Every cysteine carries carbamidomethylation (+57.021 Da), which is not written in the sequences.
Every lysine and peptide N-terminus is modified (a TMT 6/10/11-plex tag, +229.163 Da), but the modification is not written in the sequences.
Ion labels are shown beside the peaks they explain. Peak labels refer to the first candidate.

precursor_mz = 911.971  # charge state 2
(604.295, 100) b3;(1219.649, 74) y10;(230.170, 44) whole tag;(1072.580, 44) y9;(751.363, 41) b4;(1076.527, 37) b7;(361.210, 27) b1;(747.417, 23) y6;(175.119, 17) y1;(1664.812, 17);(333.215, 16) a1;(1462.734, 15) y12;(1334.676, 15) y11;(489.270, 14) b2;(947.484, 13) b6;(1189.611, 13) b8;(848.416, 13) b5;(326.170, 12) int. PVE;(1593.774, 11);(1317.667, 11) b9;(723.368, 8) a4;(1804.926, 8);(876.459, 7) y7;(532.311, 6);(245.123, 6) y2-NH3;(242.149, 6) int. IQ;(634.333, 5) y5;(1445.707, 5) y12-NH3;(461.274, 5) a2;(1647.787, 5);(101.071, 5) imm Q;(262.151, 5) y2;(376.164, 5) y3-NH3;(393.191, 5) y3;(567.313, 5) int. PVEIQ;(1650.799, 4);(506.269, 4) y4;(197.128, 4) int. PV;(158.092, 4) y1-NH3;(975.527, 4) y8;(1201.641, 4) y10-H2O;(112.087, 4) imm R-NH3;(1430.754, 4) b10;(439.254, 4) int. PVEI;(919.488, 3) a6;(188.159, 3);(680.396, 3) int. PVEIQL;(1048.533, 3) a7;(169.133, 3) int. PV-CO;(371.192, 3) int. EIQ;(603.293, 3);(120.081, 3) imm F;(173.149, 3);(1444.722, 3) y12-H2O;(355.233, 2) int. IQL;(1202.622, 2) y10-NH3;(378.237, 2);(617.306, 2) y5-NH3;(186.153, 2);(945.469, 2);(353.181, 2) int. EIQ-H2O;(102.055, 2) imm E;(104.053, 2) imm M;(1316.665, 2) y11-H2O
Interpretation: MQDFPVEIQLMSR - confident
PTMs: only the fixed ones
Molecular formula: C77[13C]4H132N19[15N]O23S2
Calculated monoisotopic mass: 1821.9320 Da
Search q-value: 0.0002
Source protein: Transcription-repair-coupling factor (mfd, Q99WA0)
Observed mass: 1821.927 Da
Order not shown by the fragments: none

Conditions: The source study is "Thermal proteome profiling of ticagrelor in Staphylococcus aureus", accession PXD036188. The origin of the sample is Staphylococcus aureus. Sample conditions: tmt mix: ticagrelor doses and temperatures (2D thermal proteome profiling). Digestion: trypsin. Instrument | Q Exactive.